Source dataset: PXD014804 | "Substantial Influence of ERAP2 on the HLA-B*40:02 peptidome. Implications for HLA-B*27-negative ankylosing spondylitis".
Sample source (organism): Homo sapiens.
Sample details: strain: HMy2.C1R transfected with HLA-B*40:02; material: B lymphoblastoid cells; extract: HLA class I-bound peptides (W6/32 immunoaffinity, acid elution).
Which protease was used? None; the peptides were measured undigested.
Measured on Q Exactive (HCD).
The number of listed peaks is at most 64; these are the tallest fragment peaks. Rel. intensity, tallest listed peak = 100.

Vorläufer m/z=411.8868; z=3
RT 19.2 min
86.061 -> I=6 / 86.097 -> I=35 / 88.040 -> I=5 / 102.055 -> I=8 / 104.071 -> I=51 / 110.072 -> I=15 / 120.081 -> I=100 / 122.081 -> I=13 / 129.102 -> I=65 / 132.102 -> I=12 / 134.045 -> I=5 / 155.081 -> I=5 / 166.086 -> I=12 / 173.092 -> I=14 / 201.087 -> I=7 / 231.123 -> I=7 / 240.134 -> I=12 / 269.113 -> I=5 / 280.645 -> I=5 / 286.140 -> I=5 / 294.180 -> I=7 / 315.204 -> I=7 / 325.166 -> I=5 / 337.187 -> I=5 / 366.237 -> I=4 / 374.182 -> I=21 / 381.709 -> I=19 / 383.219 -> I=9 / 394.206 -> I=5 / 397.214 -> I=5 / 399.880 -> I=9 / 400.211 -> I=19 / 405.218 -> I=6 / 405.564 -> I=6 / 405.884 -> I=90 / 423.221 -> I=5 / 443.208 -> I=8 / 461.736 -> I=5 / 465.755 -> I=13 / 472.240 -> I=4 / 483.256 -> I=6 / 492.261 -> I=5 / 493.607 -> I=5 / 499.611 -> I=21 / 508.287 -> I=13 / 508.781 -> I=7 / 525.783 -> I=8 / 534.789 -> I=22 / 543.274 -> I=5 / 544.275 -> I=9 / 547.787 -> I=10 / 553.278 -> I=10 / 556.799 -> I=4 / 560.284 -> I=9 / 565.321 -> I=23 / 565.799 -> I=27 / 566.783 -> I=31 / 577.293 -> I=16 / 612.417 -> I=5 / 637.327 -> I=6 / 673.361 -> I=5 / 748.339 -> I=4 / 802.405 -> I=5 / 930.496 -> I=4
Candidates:
* KEVDGKSRDSL, 90%
Calculated mass: 1232.6361 Da
Error: +2.0 ppm
Bonds covered: 4 of 10
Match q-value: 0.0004
Protein: Nuclear RNA export factor 1 (NXF1, Q9UBU9)
Protein positions: 500-510
Species: Homo sapiens
Measured neutral mass: 1232.639 Da
Order taken from the database: E2-D4, G5-K6, S7-S10
Identified fragments: 86.097 [imm L/I] | 88.040 [imm D] | 102.055 [imm E] | 132.102 [y1] | 240.134 [b2-H2O] | 381.709 [y7++] | 405.884 [precursor-H2O+++] | 472.240 [b4] | 544.275 [y10-H2O++] | 553.278 [y10++] | 577.293 [y5]